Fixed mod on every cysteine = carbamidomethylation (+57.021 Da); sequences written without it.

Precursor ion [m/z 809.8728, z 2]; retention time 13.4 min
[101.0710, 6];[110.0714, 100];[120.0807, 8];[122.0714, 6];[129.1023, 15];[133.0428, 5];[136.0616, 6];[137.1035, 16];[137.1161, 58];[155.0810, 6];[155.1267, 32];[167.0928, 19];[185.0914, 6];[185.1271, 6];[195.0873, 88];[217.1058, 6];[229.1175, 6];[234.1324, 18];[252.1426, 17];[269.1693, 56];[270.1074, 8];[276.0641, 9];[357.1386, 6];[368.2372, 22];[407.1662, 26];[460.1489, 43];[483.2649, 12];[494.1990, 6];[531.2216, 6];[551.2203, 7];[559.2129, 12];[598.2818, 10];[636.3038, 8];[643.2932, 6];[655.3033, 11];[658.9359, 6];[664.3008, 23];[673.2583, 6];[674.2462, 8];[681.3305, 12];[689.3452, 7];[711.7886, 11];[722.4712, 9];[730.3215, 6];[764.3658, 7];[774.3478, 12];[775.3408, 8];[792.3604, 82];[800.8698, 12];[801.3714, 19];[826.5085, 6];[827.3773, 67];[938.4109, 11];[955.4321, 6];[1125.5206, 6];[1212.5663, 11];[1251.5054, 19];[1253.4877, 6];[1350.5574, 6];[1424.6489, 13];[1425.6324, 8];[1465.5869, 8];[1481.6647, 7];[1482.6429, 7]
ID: HGPDSGLQPSCDVNK(+8)
Match probability: 99%
Alternative assignments: none
Modifications: a heavy SILAC label on K15
Elemental formula: C59[13C]6H103N19[15N]2O25S
Precursor mass error: +0.9 ppm
Explained intensity: 83%
Protein match: Bifunctional 3'-5' exonuclease/ATP-dependent helicase WRN (WRN, Q14191)
Species: Homo sapiens
Order not shown by the fragments: P3-D4
Ions assigned:
mz,ion
101.0710,Q immonium
110.0714,H immonium
133.0428,C(cam) immonium
137.1161,y(1)-H2O+
155.0810,int(GP)
155.1267,y(1)+
167.0928,a(2)+
185.0914,int(PS)
195.0873,b(2)+
252.1426,y(2)-NH3+
269.1693,y(2)+
270.1074,int(GPD)
276.0641,int(CD)
357.1386,int(GPDS)
368.2372,y(3)+
407.1662,b(4)+
460.1489,int(PSCD)
483.2649,y(4)+
494.1990,b(5)+
551.2203,b(6)+
559.2129,int(PSCDV)
598.2818,y(11)-NH3++
636.3038,a(7)+
643.2932,y(5)+
655.3033,y(12)-H2O++
664.3008,b(7)+
673.2583,int(PSCDVN)
730.3215,y(6)+
764.3658,a(8)+
774.3478,b(8)-H2O+
775.3408,b(8)-NH3+
792.3604,b(8)+
800.8698,parent-H2O++
801.3714,parent-H2O++ 13C
827.3773,y(7)+
938.4109,y(8)-NH3+
955.4321,y(8)+
1212.5663,y(11)+
1251.5054,b(12)+
1350.5574,b(13)+
1424.6489,y(13)+
1481.6647,y(14)+

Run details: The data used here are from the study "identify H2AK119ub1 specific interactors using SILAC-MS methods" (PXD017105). This sample is of Homo sapiens origin. The sample: strain: HEK293T; material: nuclear extract pull-down; extract: mononucleosome pull-down, in-gel digest; bait: H2AK119ub1 mononucleosome and unmodified H2A mononucleosome mixed. Proteolysis: trypsin. Spectra were acquired by HCD fragmentation; the instrument was Q Exactive.